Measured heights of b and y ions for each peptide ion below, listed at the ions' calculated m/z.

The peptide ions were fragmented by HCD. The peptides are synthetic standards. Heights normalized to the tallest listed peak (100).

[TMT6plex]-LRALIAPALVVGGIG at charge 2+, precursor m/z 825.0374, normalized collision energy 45
518.347 : 100 [b8²⁺]
482.829 : 72 [b7²⁺]
1035.688 : 37 [b8]
574.889 : 29 [b9²⁺]
867.598 : 22 [b6]
1148.772 : 14 [b9]
796.561 : 12 [b5]
683.477 : 9 [b4]
189.123 : 7 [y2]
499.355 : 6 [b2]
624.424 : 5 [b10²⁺]
964.651 : 4 [b7]
343.254 : 3 [b1]
570.393 : 3 [b3]
1247.840 : 2 [b10]

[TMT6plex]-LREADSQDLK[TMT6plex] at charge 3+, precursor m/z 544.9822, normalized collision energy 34
407.735 : 100 [b5²⁺]
572.793 : 55 [b8²⁺]
489.360 : 47 [y2]
376.276 : 35 [y1]
819.477 : 24 [y5]
604.387 : 22 [y3]
515.280 : 8 [b7²⁺]
314.703 : 5 [b3²⁺]
451.251 : 5 [b6²⁺]
250.181 : 4 [b2²⁺]
350.221 : 3 [b4²⁺]
732.445 : 3 [y4]
343.254 : 2 [b1]
629.335 : 2 [b9²⁺]
814.462 : 2 [b5]
1144.580 : 2 [b8]
245.184 : 1 [y2²⁺]
499.355 : 1 [b2]
1005.541 : 1 [y7]

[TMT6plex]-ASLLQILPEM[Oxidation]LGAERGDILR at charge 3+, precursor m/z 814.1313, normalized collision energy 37
742.466 : 100 [b5]
401.287 : 70 [y3]
175.119 : 66 [y1]
855.550 : 57 [b6]
501.323 : 48 [b3]
614.407 : 47 [b4]
968.634 : 38 [b7]
388.239 : 22 [b2]
301.207 : 21 [b1]
365.222 : 17 [y6²⁺]
1020.553 : 11 [b17²⁺]
573.336 : 10 [y5]
550.315 : 7 [y10²⁺]
623.832 : 6 [y11²⁺]
736.880 : 6 [y13²⁺]
288.203 : 5 [y2]
493.773 : 5 [y9²⁺]
1133.638 : 5 [b19²⁺]
1194.729 : 5 [b9]
849.964 : 4 [y15²⁺]
986.538 : 4 [y9]
729.437 : 3 [y6]
934.529 : 3 [b15²⁺]
1070.593 : 3 [y19²⁺]
465.262 : 2 [y8²⁺]
516.314 : 2 [y4]
1027.077 : 2 [y18²⁺]
1077.095 : 2 [b18²⁺]
429.743 : 1 [y7²⁺]

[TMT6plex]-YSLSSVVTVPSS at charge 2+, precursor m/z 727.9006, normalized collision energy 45
767.414 : 100 [b5]
480.266 : 59 [b2]
680.382 : 49 [b4]
290.135 : 44 [y3]
866.482 : 39 [b6]
593.350 : 33 [b3]
393.234 : 27 [b1]
193.082 : 15 [y2]
965.551 : 13 [b7]

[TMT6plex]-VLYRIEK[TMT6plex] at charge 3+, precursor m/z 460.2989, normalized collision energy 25
381.247 : 100 [b4²⁺]
376.276 : 56 [y1]
505.318 : 55 [y2]
442.323 : 42 [b2]
618.402 : 39 [y3]
502.311 : 28 [b6²⁺]
525.829 : 21 [y6²⁺]
309.705 : 13 [y3²⁺]
329.239 : 13 [b1]
605.386 : 13 [b3]
437.789 : 7 [b5²⁺]
469.287 : 5 [y5²⁺]
253.163 : 4 [y2²⁺]

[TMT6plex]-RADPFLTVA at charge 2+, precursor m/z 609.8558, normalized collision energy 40
572.335 : 100 [b3]
408.732 : 43 [b5²⁺]
465.274 : 40 [b6²⁺]
515.798 : 32 [b7²⁺]
816.457 : 21 [b5]
189.123 : 18 [y2]
335.198 : 9 [b4²⁺]
386.271 : 9 [b1]
929.541 : 9 [b6]
1030.588 : 9 [b7]
565.332 : 6 [b8²⁺]
457.308 : 3 [b2]
669.388 : 3 [b4]
290.171 : 1 [y3]
647.376 : 1 [y6]

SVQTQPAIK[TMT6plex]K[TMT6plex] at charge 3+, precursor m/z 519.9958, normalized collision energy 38
507.857 : 100 [y5²⁺]
622.411 : 14 [y7²⁺]
376.276 : 9 [y1]
187.108 : 7 [b2]
315.166 : 7 [b3]
459.331 : 6 [y4²⁺]
571.887 : 6 [y6²⁺]
686.440 : 6 [y8²⁺]
367.270 : 5 [y2²⁺]
423.812 : 5 [y3²⁺]
416.214 : 4 [b4]
1014.708 : 3 [y5]
733.534 : 2 [y2]

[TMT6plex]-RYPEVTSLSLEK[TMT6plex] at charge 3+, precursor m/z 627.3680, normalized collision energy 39
705.434 : 100 [y4]
505.318 : 98 [y2]
531.793 : 79 [b7²⁺]
376.276 : 73 [y1]
388.219 : 70 [b4²⁺]
618.402 : 49 [y3]
631.851 : 39 [b9²⁺]
488.277 : 30 [b6²⁺]
588.335 : 26 [b8²⁺]
775.430 : 18 [b4]
818.518 : 17 [y5]
905.551 : 17 [y6]
617.858 : 14 [y9²⁺]
437.753 : 13 [b5²⁺]
1062.578 : 13 [b7]
386.271 : 11 [b1]
193.639 : 8 [b1²⁺]
1006.598 : 8 [y7]
688.393 : 7 [b10²⁺]
874.498 : 7 [b5]
752.914 : 6 [b11²⁺]
549.335 : 5 [b2]
975.546 : 4 [b6]
275.171 : 3 [b2²⁺]
309.705 : 3 [y3²⁺]
1175.662 : 3 [b8]
1234.709 : 3 [y9]
1262.694 : 3 [b9]
323.697 : 2 [b3²⁺]
1105.667 : 2 [y8]
1331.762 : 2 [y10]
409.763 : 1 [y5²⁺]

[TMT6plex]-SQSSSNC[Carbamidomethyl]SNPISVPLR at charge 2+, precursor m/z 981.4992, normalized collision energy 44
175.119 : 100 [y1]
385.256 : 78 [y3]
317.202 : 66 [b1]
445.261 : 50 [b2]
532.293 : 33 [b3]
781.493 : 31 [y7]
619.325 : 28 [b4]
820.400 : 28 [b6]
484.324 : 20 [y4]
1181.505 : 20 [b9]
706.357 : 19 [b5]
571.356 : 18 [y5]
980.430 : 10 [b7]
982.568 : 9 [y9]
1067.463 : 9 [b8]
288.203 : 8 [y2]
895.536 : 7 [y8]
1142.599 : 6 [y10]
684.440 : 3 [y6]
1430.706 : 3 [y13]
1517.738 : 2 [y14]